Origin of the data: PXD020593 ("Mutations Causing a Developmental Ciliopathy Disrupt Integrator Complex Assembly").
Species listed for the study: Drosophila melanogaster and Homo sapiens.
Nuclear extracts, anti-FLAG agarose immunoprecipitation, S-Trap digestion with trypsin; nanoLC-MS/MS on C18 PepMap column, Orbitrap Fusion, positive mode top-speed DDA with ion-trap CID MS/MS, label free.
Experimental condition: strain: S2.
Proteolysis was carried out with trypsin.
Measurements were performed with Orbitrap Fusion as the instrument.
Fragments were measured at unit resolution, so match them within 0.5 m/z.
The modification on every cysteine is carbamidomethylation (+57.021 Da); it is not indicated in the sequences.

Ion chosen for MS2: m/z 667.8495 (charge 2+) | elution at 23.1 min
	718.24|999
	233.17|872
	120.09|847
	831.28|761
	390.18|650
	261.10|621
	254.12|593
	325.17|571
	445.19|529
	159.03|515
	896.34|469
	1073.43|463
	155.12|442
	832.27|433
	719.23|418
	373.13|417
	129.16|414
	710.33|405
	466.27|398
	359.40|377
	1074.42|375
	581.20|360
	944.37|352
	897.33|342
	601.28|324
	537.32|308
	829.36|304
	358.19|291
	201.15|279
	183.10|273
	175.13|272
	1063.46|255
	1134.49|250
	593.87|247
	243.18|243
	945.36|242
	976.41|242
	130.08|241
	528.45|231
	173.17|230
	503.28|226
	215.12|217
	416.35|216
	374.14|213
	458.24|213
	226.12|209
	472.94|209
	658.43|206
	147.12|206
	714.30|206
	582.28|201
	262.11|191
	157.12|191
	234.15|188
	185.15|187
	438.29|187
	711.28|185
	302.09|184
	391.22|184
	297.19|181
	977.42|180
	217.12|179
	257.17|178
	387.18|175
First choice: LSASFDLGVSPNK [high]
Modifications: none | Chemical formula: C59H95N15O20 | Monoisotopic mass: 1333.6878 Da | Backbone bonds with an ion: 10 of 12 | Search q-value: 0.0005 | Protein match: GM14169p (Mad1, Q95S25) | Residues: 32-44 | Observed mass: 1333.684 Da | Order not fixed by the main ion series: L1-S2, G8-V9
Identified fragments:
120.09: immonium F
147.12: y1
173.17: a2
183.10: b2-H2O
201.15: b2
243.18: y2-H2O
254.12: b3-H2O
261.10: y2
358.19: y3
445.19: y4
601.28: y6
714.30: y7
829.36: y8
976.41: y9
1063.46: y10
1134.49: y11